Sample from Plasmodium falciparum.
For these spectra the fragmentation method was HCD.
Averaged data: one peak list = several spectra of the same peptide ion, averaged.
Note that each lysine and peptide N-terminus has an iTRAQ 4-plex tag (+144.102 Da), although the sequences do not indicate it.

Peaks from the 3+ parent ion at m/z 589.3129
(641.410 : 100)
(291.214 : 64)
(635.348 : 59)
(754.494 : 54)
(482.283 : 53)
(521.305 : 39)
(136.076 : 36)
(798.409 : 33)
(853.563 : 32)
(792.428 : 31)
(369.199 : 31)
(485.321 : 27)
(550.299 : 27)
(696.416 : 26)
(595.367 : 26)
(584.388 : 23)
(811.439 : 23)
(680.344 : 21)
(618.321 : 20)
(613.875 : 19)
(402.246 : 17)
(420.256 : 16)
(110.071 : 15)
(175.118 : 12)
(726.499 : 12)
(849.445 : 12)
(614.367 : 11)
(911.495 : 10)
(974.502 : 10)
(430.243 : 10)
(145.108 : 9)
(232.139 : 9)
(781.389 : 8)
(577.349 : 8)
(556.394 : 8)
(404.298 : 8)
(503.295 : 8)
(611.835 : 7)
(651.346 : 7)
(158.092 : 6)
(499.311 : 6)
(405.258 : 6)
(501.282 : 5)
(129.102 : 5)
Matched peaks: y1 +R at 175.12 | y2 +G at 232.14 | y3 +H at 369.20 | y4 +L at 482.28 | y5 +L at 595.37 | y6 +T at 696.42 | y7 +D at 811.44 | y8 +Y at 974.50 | b3 +LYE at 550.30 | b5 +EI at 792.43 | y1-NH3 at 158.09 | Imm-H at 110.07 | Imm-Y at 136.08 | cleaved tag at 145.11
Match: LYEEIYDTLLHGR
ID confidence: confident, 99%
Modified residues: only the fixed ones
Elemental formula: C78[13C]3H124N19[15N]O24
Calculated mass: 1764.9168 Da
Bonds covered: 9 of 12
Order not fixed by the main ion series: L1-E3, E4-I5